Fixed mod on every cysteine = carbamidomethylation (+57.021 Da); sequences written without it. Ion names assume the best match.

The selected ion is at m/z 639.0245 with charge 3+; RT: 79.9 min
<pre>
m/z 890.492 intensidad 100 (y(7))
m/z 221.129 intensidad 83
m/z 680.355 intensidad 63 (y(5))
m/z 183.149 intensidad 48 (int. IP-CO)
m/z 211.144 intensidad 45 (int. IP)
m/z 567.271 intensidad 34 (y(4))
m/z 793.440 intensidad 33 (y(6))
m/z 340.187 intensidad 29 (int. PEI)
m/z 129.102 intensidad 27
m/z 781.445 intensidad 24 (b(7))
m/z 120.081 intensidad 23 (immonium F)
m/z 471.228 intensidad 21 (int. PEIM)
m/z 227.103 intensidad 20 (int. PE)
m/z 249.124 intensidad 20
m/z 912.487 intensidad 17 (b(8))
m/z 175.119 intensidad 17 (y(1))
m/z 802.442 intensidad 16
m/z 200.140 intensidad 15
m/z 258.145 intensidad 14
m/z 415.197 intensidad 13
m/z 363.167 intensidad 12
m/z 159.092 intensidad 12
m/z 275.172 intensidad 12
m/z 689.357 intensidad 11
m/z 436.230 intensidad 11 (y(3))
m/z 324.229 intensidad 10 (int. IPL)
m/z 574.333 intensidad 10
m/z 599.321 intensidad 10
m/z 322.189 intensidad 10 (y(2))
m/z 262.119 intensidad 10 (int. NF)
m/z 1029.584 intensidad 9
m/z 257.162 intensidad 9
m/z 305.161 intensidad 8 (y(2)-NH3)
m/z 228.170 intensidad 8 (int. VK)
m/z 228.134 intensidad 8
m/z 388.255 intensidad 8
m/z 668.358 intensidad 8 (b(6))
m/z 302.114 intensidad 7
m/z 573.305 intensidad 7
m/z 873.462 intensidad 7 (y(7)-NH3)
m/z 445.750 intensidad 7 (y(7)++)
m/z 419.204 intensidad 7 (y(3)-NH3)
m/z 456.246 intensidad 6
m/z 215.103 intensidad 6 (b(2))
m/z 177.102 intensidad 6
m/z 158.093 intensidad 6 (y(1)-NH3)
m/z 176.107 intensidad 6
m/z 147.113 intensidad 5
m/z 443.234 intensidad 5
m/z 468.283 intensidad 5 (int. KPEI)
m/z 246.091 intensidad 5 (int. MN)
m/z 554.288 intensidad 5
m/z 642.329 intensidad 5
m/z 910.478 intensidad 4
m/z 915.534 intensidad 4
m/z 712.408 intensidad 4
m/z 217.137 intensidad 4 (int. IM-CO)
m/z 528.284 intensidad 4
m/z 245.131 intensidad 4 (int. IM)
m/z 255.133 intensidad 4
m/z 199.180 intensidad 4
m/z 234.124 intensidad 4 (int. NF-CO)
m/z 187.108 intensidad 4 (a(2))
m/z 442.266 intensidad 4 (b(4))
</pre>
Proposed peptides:
1. VDVKPEIMIPLIMNFR (prob. 99%)
Mods: none; Precursor mass error: +2.4 ppm; Intensity explained: 62%; Cleavages seen: 12 of 15; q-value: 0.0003; Source protein: Pyruvate, phosphate dikinase (TDE_0844, Q73PF5); Taxon: Treponema denticola; Precursor neutral mass: 1914.052 Da

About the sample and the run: The material is from Treponema denticola ATCC 35405. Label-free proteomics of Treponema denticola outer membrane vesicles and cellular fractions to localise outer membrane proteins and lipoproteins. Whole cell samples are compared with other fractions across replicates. Recorded for this sample: strain: ATCC 35405. The digesting enzyme was trypsin. Tandem mass spectra were obtained on Q Exactive by means of HCD fragmentation.